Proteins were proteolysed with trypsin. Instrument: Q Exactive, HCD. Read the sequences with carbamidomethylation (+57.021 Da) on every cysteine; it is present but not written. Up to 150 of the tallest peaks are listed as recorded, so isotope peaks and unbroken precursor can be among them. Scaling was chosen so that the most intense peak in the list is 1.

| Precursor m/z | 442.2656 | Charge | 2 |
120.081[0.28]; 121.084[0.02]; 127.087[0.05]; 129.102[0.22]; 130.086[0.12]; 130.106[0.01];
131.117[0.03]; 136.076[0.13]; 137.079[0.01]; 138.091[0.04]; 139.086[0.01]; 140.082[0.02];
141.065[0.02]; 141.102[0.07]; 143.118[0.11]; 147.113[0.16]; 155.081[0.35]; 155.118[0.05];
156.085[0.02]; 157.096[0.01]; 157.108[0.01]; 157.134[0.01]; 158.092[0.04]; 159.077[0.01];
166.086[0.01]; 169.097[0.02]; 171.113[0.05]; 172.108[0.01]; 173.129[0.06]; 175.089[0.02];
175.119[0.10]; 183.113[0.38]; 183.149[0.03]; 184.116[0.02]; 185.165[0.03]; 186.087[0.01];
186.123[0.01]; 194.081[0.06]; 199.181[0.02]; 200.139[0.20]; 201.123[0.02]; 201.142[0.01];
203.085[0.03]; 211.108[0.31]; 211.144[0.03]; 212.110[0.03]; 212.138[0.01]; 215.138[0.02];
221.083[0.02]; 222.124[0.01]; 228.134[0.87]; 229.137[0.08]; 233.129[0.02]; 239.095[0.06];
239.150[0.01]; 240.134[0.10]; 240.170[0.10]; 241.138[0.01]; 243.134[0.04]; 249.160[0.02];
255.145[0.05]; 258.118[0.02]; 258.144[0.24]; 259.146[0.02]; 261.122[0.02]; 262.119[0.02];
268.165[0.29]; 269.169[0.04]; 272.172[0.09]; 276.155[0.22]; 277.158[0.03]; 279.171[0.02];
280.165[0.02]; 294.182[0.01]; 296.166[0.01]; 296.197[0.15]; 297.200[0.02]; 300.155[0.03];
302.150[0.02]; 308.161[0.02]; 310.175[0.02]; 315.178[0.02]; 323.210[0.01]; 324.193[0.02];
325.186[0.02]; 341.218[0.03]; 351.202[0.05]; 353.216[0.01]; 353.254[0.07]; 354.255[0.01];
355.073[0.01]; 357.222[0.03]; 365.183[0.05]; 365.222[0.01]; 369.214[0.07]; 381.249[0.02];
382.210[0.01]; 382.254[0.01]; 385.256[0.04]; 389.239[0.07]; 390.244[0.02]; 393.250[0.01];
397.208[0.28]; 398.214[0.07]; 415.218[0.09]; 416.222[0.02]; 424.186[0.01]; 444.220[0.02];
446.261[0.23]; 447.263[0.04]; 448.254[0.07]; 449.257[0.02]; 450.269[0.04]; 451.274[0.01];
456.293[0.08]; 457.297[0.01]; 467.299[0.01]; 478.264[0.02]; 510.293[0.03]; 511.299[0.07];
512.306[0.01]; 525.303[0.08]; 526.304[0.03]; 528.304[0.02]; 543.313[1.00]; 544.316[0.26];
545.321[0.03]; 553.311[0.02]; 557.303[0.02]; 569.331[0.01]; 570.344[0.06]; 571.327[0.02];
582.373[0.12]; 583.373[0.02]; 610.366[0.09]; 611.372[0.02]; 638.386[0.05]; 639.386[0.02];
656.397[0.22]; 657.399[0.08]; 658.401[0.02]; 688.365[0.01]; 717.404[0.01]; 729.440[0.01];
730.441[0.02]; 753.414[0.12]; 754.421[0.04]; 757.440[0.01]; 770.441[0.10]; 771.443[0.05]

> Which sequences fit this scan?
LNLPGIEK
P(correct): 99%
Other possibilities: none in contention

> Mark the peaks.
y1: 147.11
y2: 276.16
y3: 389.24
y4: 446.26
y5: 543.31
y6: 656.40
y7: 770.44
b2: 228.13
b3: 341.22
y1-18: 129.10
y1-17: 130.09
y2-18: 258.14
y5-18: 525.30
y6-18: 638.39
y7-17: 753.41
b2-17: 211.11
b3-18: 323.21
b3-17: 324.19
b5-17: 478.26
a2: 200.14
PG-28 internal: 127.09
GI-28 internal: 143.12
PG internal: 155.08
GI internal: 171.11
LP-28 internal: 183.15
LP internal: 211.14
IE-28 internal: 215.14
IE internal: 243.13
LPG internal: 268.17
GIE internal: 300.16
NLP internal: 325.19
LPGI internal: 381.25
NLPG internal: 382.21
PGIE internal: 397.21
y1-18 iso1: 130.11
PG internal iso1: 156.09
a2 iso1: 201.14
b2-17 iso1: 212.11
b2 iso1: 229.14
y2-18 iso1: 259.15
LPG internal iso1: 269.17
y2 iso1: 277.16
y3 iso1: 390.24
PGIE internal iso1: 398.21
y4 iso1: 447.26
y5-18 iso1: 526.30
y5 iso1: 544.32
y5 iso2: 545.32
y6-18 iso1: 639.39
y6 iso1: 657.40
y6 iso2: 658.40
y7-17 iso1: 754.42
y7 iso1: 771.44

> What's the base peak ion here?
That's y5 at m/z 543.313, in other words the last 5 residues (PGIEK), charge 1+.